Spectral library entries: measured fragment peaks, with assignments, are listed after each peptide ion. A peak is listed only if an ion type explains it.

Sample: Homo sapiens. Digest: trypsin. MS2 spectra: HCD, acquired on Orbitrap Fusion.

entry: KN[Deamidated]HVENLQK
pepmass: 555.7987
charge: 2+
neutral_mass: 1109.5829
peak_list:
  129.102: 100  # y1-H2O
  130.086: 34  # y1-NH3
  147.113: 53  # y1
  209.139: 13  # internal HV-CO
  226.119: 19  # b2-H2O
  237.134: 21  # internal HV
  244.129: 18  # b2
  253.093: 21  # internal N[Deamidated]H
  257.161: 23  # y2-H2O
  258.145: 41  # y2-NH3
  275.172: 20  # y2
  343.160: 9  # internal VEN
  352.160: 20  # internal N[Deamidated]HV
  353.661: 11  # b6-NH3++
  356.194: 7  # internal NLQ
  357.179: 8  # internal ENL
  362.178: 14  # b6++
  363.177: 18  # b3-H2O
  381.185: 19  # b3
  388.254: 10  # y3
  418.717: 25  # b7++
  425.725: 8  # y7-NH3++
  434.238: 53  # y7++
  452.264: 13  # a4
  456.246: 10  # internal VENL
  462.245: 10  # b4-H2O
  474.232: 10  # b8-NH3++
  480.256: 15  # b4
  481.207: 8  # internal N[Deamidated]HVE
  482.747: 13  # b8++
  491.752: 19  # y8++
  502.298: 21  # y4
  546.794: 21  # p-H2O++
  547.291: 35  # p-NH3++
  591.291: 9  # b5-H2O
  613.331: 10  # y5-H2O
  614.320: 13  # y5-NH3
  631.341: 56  # y5
  705.336: 10  # b6-H2O
  706.319: 24  # b6-NH3
  713.384: 12  # y6-NH3
  723.342: 42  # b6
  730.410: 66  # y6
  808.429: 23  # a7
  818.409: 12  # b7-H2O
  819.400: 28  # b7-NH3
  836.427: 63  # b7
  850.445: 10  # y7-NH3
  867.468: 50  # y7
  946.476: 7  # b8-H2O
  947.462: 13  # b8-NH3
  964.483: 30  # b8
  982.494: 53  # y8
Conf.: firm, 99%

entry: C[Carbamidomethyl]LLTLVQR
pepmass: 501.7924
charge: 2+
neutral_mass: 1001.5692
peak_list:
  133.043: 12  # a1
  158.091: 2  # y1-NH3
  175.120: 12  # y1
  185.165: 4  # internal LV-CO
  213.159: 2  # internal LV
  215.139: 5  # internal LT
  246.127: 87  # a2
  274.122: 27  # b2
  286.151: 5  # y2-NH3
  303.177: 5  # y2
  387.204: 9  # b3
  402.249: 10  # y3
  515.329: 17  # y4
  616.380: 59  # y5
  711.451: 6  # y6-H2O
  712.442: 3  # y6-NH3
  729.462: 100  # y6
  842.538: 8  # y7
Conf.: firm, 99%